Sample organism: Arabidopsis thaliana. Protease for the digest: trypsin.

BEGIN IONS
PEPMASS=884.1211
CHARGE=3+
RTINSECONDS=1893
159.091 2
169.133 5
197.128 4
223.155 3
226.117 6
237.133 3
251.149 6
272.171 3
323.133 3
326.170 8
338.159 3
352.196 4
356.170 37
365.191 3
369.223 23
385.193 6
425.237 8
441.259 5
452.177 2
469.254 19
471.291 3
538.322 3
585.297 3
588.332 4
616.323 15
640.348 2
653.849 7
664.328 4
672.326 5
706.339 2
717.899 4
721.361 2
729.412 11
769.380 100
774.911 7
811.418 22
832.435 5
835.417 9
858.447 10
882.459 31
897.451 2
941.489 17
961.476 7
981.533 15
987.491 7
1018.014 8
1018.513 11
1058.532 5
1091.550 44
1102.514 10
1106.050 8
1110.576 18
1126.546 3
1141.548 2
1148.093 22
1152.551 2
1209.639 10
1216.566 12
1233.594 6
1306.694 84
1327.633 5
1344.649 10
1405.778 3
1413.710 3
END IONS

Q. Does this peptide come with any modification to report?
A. Negative.

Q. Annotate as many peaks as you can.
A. {"y2 +PR": 272.171, "y3 +P": 369.223, "y5 +SE": 585.297, "y6 +S": 672.326, "y7 +P": 769.380, "y7^2+": 385.193, "y8 +L": 882.459, "y9 +V": 981.533, "y10 +E": 1110.576, "y11 +V": 1209.639, "y12 +P": 1306.694, "y12^2+": 653.849, "y13^2+ +K": 717.899, "y14^2+ +N": 774.911, "y15^2+ +D": 832.435, "y17^2+ +EE": 961.476, "y18^2+ +L": 1018.014, "y19^2+ +F": 1091.550, "y20^2+ +L": 1148.093, "y21^3+ +H": 811.418, "b3 +FAH": 356.170, "b4 +L": 469.254, "b5 +F": 616.323, "b6 +L": 729.412, "b7 +E": 858.447, "b8 +E": 987.491, "b9 +D": 1102.514, "b10 +N": 1216.566, "b11 +K": 1344.649, "b12^2+ +P": 721.361, "b14^2+ +VE": 835.417, "b16^2+ +VL": 941.489, "y3-17": 352.196, "b3-18": 338.159, "b11-17": 1327.633, "a4": 441.259, "internal PV-28": 169.133, "internal PV": 197.128, "internal HL-28": 223.155, "internal HL": 251.149, "internal PVE": 326.170, "internal PVEV": 425.237, "internal PVEVL": 538.322, "y18^2+ isotope": 1018.513}

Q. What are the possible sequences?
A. FAHLFLEEDNKPVEVLPSSEPPR, 99%